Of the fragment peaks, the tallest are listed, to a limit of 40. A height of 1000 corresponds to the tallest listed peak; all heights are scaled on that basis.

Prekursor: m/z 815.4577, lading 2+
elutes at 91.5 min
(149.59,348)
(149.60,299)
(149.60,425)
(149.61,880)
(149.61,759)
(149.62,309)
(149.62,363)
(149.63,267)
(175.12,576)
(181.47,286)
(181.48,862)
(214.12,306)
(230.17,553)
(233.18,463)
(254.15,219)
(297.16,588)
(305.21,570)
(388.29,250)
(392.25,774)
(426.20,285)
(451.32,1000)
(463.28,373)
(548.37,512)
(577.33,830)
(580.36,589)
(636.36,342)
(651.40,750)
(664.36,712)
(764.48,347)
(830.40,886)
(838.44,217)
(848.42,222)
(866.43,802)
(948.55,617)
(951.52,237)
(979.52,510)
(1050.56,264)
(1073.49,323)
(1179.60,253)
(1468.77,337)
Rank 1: (+304.21)-SANSW(+15.99)LAEK(+304.21) [0.90]
PTMs: a TMTpro tag on the N-terminus, oxidation on W5 and a TMTpro tag on K9
Elemental formula: C60[13C]14H118N14[15N]4O22
Intensity explained: 48%
Bond coverage: 8 of 8
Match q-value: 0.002
Measured neutral mass: 1628.901 Da
Marked peaks: 451.32 y1 | 577.33 b3 | 866.43 b5 | 392.25 b1 | 651.40 y3 | 664.36 b4 | 948.55 y5-H2O | 580.36 y2 | 305.21 whole tag | 979.52 b6 | 463.28 b2 | 764.48 y4 | 636.36 a4 | 1050.56 b7 | 1179.60 b8 | 951.52 a6 | 848.42 b5-H2O | 838.44 a5

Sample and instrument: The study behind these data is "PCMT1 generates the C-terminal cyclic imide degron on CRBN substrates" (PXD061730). The study's record names Homo sapiens and Mus musculus. Recorded for this sample: run type: fraction series; material: hippocampus; tmt channels: wild type and Crbn knockout mice (4 each); fraction: 14. Cleavage enzyme: trypsin. The measurements used Orbitrap Eclipse as the mass spectrometer and HCD for fragmentation.